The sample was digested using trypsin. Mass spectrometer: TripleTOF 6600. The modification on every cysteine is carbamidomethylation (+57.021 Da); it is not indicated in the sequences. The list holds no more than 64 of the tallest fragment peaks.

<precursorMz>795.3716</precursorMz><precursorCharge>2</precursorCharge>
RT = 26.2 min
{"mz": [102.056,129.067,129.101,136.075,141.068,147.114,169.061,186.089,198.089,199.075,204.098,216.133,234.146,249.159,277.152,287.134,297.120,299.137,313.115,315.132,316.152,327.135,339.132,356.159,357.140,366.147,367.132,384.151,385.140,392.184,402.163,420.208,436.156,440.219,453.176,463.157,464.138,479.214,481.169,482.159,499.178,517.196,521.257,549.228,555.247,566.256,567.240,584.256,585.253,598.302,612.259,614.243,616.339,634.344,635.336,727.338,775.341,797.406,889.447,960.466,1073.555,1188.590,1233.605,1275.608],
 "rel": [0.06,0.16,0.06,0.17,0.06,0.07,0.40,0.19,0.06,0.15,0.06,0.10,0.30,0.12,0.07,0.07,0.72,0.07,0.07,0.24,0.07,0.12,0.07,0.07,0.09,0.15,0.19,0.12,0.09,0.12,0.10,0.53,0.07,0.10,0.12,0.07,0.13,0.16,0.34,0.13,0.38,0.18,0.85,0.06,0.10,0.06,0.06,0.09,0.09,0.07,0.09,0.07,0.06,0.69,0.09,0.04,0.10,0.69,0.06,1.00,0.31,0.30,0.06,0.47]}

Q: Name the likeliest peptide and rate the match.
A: EGQSDIYYITGESK [secure]

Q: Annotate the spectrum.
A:
102.056 → a1
129.101 → y1-18
136.075 → Imm-Y
147.114 → y1
169.061 → b2-18
186.089 → internal GQ
216.133 → y2-18
234.146 → y2
287.134 → a3
297.120 → b3-18
315.132 → b3
316.152 → internal SDI
327.135 → internal YY
384.151 → b4-18
385.140 → b4-17
392.184 → internal DIY
402.163 → b4
420.208 → y4
440.219 → internal IYY
479.214 → internal SDIY
499.178 → b5-18
517.196 → b5
521.257 → y5
555.247 → internal DIYY
612.259 → b6-18
616.339 → y6-18
634.344 → y6
797.406 → y7
960.466 → y8
1073.555 → y9
1188.590 → y10
1275.608 → y11

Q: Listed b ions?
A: b3, b4 and b5.